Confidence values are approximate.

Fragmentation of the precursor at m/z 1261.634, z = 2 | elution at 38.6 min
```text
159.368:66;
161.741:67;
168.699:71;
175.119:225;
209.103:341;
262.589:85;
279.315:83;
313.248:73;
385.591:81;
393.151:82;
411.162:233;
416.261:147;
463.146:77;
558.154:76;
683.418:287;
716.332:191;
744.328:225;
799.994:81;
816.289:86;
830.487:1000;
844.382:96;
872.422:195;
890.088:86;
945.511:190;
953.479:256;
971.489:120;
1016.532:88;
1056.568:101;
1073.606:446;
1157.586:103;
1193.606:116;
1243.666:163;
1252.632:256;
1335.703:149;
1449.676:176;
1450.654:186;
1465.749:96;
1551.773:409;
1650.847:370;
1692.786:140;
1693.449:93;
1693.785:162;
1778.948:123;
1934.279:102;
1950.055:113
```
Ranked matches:
1. HASDYGLKVSEFDKDFPAVIQR (0.99)
Molecular formula: C114H172N30O35
Intensity explained: 75%
Bonds covered: 12 of 21
Source protein: Dihydrolipoyl dehydrogenase (Fjoh_4676, A5FAU2)
Location: 63-84
Species: Flavobacterium johnsoniae
Neutral mass: 2521.253 Da
Stretches of unproven order: H1-A2, S3-D4, Y5-L7, S10-E11, F12-D13, P17-V19, I20-Q21
Assignments:
* 175.119 = y1
* 416.261 = y3
* 683.418 = y6
* 830.487 = y7
* 945.511 = y8
* 1073.606 = y9
* 1335.703 = y11
* 1551.773 = y13
* 1650.847 = y14
* 1778.948 = y15
* 1056.568 = y18++
* 1157.586 = y20++
* 209.103 = b2
* 411.162 = b4
* 744.328 = b7
* 872.422 = b8
* 971.489 = b9
* 1449.676 = b13
* 1692.786 = b15
* 393.151 = b4-H2O
* 953.479 = b9-H2O
* 716.332 = b13-H2O++
* 1252.632 = prec-H2O++
* 1693.785 = b15 13C

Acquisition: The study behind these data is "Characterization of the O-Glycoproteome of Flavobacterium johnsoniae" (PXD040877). Taxonomy: Flavobacterium johnsoniae UW101. Sample details: strain: UW101; extract: SDS-PAGE gel bands, trypsin digest. The protease here was trypsin. Acquisition instrument: Orbitrap Fusion Lumos.